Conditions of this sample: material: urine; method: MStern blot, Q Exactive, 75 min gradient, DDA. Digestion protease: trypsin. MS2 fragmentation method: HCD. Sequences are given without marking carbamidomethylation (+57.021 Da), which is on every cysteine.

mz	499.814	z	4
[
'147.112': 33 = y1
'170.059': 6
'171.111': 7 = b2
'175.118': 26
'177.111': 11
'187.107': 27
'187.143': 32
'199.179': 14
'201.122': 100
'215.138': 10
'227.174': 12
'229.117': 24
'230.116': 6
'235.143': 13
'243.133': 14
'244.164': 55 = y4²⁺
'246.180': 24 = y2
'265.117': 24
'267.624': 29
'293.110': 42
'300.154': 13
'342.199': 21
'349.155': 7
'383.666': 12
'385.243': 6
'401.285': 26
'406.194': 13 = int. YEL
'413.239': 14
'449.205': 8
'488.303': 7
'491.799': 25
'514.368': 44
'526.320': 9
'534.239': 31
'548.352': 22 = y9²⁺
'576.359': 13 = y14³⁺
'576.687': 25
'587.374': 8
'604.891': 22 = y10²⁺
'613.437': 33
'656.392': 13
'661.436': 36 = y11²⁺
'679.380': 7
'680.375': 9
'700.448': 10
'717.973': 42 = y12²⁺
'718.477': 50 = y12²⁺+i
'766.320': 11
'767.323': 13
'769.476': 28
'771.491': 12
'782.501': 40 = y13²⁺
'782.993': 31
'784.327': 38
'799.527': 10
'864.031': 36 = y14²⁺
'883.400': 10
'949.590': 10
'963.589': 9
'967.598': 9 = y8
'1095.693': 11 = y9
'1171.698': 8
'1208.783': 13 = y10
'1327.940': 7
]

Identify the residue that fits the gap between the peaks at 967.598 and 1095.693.
Measured gap 128.095 versus residue mass 128.095: a match to lysine (K).

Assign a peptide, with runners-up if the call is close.
LGVYELLLKVRPQQLVK
Chance of being right: 0.99

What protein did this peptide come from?
Inter-alpha-trypsin inhibitor heavy chain H4 (ITIH4, Q14624), residues 154 to 170.